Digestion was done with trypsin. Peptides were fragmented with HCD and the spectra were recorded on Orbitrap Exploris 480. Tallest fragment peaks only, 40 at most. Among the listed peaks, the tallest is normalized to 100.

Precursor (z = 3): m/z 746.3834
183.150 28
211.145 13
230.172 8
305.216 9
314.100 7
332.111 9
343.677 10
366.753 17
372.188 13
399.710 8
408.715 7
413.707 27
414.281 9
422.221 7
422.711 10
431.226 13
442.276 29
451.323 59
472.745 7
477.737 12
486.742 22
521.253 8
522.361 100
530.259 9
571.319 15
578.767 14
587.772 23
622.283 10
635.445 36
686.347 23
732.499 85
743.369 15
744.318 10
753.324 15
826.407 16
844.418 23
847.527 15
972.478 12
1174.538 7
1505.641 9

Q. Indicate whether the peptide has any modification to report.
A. The answer is yes: a TMTpro tag on the N-terminus and a TMTpro tag on K15.

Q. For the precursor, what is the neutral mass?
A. Neutral mass: 2236.128 Da; formula: (m/z − 1.00728) × 3.

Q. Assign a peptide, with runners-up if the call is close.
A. {"[TMTpro]-HEDGTQSDSEDPLAK[TMTpro]": "near certain"}

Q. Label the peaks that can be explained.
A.
522.361 y2
732.499 y4
451.323 y1
635.445 y3
442.276 b1
183.150 PL-CO internal
413.707 b5-H2O 2+
587.772 b8 2+
844.418 b5
686.347 b3
486.742 b6 2+
366.753 y4 2+
826.407 b5-H2O
743.369 b4
571.319 b2
753.324 b11 2+
847.527 y5
578.767 b8-H2O 2+
372.188 b4 2+
211.145 PL internal
972.478 b6
477.737 b6-H2O 2+
343.677 b3 2+
744.318 b11-H2O 2+
622.283 b9-H2O 2+
422.711 b5 2+
414.281 a1
305.216 whole tag
530.259 b7 2+
332.111 DSE internal
1505.641 b11
521.253 b7-H2O 2+
1174.538 b8
314.100 DSE-H2O internal

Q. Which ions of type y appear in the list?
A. y1, y2, y3, y4 and y5.